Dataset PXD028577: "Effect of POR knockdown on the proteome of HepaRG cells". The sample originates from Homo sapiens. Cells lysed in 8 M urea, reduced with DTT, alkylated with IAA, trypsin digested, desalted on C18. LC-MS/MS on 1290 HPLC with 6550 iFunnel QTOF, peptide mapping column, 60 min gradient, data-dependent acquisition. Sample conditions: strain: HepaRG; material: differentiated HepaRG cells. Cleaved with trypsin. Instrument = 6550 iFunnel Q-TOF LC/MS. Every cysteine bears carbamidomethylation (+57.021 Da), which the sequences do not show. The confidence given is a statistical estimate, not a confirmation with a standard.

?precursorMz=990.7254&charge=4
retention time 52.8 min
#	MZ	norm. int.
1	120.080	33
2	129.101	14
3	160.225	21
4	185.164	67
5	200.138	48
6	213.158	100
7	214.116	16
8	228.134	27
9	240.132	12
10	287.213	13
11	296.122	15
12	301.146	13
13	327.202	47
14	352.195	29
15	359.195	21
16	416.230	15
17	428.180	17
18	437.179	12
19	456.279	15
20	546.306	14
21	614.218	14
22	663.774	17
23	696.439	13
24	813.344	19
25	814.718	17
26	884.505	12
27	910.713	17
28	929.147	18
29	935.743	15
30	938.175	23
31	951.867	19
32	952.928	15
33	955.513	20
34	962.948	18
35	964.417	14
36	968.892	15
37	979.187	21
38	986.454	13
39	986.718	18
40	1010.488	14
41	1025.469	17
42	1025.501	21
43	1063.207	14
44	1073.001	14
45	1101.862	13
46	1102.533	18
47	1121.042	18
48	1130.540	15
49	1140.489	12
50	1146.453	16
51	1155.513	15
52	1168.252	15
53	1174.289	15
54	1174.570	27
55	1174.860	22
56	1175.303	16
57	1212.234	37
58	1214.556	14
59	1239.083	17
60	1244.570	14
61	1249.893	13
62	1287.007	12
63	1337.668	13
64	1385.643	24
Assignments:
120.080	imm. F
129.101	y(1)-18
185.164	a(2)
213.158	b(2)
327.202	b(3)
359.195	y(3)
986.454	p-17^4
1025.469	b(19)^2
1025.501	y(8)
1101.862	y(29)^3
1121.042	y(19)-18^2
1239.083	y(21)^2
1249.893	y(33)^3
1337.668	y(11)
Possible sequences: {"LVNLGCAMGHPSFVMSNSFTNQVMAQIELWTHPDK": 0.60, "none of these": 0.40}
Precursor neutral mass: 3958.872 Da